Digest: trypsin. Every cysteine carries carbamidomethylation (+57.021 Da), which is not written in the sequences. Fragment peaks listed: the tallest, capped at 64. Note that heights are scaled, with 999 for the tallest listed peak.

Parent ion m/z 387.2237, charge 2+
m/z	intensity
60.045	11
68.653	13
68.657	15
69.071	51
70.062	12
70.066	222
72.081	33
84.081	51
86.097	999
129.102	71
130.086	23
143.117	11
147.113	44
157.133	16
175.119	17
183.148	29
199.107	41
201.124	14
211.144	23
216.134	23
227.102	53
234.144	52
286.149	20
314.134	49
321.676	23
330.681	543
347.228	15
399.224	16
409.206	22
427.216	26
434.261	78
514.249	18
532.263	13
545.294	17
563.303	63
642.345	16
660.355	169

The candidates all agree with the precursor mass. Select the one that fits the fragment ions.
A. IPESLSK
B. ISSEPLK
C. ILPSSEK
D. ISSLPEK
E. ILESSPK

IPESLSK, choice A. Matched b and y ions: 9 for A, 5 for B, 3 for C, 4 for D and 3 for E.

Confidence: confident, 98%
Marked peaks: immonium S at 60.045, immonium P at 70.066, immonium K-NH3 at 84.081, immonium L/I at 86.097, y1-H2O at 129.102, y1-NH3 at 130.086, y1 at 147.113, a2 at 183.148, int. PE-CO at 199.107, int. SL at 201.124, b2 at 211.144, y2-H2O at 216.134, int. PE at 227.102, y2 at 234.144, int. PES at 314.134, y6-H2O++ at 321.676, y6++ at 330.681, y3 at 347.228, a4 at 399.224, b4-H2O at 409.206, b4 at 427.216, y4 at 434.261, int. PESLS at 514.249, y5-H2O at 545.294, y5 at 563.303, y6-H2O at 642.345, y6 at 660.355